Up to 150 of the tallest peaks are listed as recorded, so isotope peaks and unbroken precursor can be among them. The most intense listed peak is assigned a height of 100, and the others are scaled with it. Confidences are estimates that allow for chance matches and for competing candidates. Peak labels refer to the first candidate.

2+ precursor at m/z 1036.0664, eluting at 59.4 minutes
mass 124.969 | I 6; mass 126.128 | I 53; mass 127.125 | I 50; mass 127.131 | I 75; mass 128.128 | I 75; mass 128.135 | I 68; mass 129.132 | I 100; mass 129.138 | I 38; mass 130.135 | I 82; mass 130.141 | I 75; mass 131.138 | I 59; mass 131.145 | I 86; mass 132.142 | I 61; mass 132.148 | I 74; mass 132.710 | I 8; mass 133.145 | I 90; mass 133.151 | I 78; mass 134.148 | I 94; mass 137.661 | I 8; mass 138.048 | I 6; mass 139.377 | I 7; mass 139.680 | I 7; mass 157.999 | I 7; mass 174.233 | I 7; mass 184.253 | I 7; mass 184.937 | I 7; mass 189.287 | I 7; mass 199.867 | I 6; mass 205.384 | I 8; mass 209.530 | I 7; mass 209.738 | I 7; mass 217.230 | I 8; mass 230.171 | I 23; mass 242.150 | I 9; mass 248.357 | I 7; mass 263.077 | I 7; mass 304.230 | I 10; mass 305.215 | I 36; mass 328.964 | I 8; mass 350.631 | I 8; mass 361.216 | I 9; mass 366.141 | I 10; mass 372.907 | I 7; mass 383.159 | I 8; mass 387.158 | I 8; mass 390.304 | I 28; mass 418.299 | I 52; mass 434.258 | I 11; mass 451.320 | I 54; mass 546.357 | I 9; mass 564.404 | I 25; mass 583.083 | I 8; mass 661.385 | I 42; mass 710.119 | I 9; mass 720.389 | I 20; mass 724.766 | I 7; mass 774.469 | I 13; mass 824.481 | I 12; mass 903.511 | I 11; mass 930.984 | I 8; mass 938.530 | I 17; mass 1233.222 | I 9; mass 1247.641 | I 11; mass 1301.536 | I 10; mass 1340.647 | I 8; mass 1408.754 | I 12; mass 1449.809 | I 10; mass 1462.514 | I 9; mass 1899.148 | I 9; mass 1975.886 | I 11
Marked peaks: 126.128 -> reporter, 127.125 -> reporter, 127.131 -> reporter, 128.128 -> reporter, 128.135 -> reporter, 129.132 -> reporter, 129.138 -> reporter, 130.135 -> reporter, 130.141 -> reporter, 131.138 -> reporter, 131.145 -> reporter, 132.142 -> reporter, 132.148 -> reporter, 133.145 -> reporter, 133.151 -> reporter, 134.148 -> reporter, 305.215 -> whole tag, 390.304 -> a(1)+, 418.299 -> b(1)+, 451.320 -> y(1)+, 546.357 -> b(2)+, 564.404 -> y(2)+, 661.385 -> b(3)+, 774.469 -> b(4)+, 824.481 -> y(4)+, 903.511 -> b(5)+, 938.530 -> y(5)+, 1247.641 -> b(8)+
Peptide: [TMTpro]-IQDLETENMELK[TMTpro] 99%
Modified residues: a TMTpro tag on the N-terminus and a TMTpro tag on K12; Elemental formula: C77[13C]14H153N17[15N]4O30S; Precursor error: +0.9 ppm; Backbone bonds with an ion: 9 of 11; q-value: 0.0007; Measured neutral mass: 2070.118 Da; Residues whose order the peaks leave open: T6-E7, M9-E10

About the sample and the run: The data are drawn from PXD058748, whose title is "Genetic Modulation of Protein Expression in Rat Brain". Sample source (organism): Rattus norvegicus. Sample conditions: material: whole brain. The protein sample was treated with trypsin for digestion. The spectra come from Orbitrap Fusion, and fragmentation was by HCD.